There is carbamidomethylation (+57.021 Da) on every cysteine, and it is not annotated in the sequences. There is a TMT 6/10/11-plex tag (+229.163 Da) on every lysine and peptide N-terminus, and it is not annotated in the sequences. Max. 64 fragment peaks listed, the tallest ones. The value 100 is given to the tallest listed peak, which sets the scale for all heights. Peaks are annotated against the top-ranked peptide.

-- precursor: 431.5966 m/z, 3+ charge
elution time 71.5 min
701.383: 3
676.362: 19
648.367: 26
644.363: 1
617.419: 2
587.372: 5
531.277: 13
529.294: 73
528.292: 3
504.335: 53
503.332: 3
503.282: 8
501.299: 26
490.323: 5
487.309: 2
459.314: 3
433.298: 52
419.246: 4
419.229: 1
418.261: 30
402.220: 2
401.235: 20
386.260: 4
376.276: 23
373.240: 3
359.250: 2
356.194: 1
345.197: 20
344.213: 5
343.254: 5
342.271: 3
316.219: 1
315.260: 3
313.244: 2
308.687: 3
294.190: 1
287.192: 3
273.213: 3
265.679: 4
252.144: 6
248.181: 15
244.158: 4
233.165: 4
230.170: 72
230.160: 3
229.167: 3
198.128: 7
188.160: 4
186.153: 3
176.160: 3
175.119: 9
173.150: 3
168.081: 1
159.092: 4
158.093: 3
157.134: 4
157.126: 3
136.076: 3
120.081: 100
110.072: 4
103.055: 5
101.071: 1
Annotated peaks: 101.071 imm Q; 120.081 imm F; 230.170 tag ion; 244.158 y3-17^2+; 287.192 b1; 316.219 a2; 344.213 b2; 359.250 y1-17; 373.240 a3; 376.276 y1; 401.235 b3; 433.298 y2; 487.309 y3-17; 501.299 a4; 504.335 y3; 529.294 b4; 617.419 y4; 648.367 a5; 676.362 b5
Peptide: GGGQFIAGK (confidence 99%)
Modifications: only the fixed ones | Formula: C53[13C]8H99N13[15N]2O15 | Calculated monoisotopic mass: 1291.7654 Da | Explained intensity: 69% | Backbone bonds with an ion: 8 of 8 | Observed mass: 1291.768 Da

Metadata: Source organism: Emiliania huxleyi. The peptides come from proteins digested with trypsin. The spectra come from Q Exactive HF, and fragmentation was by HCD.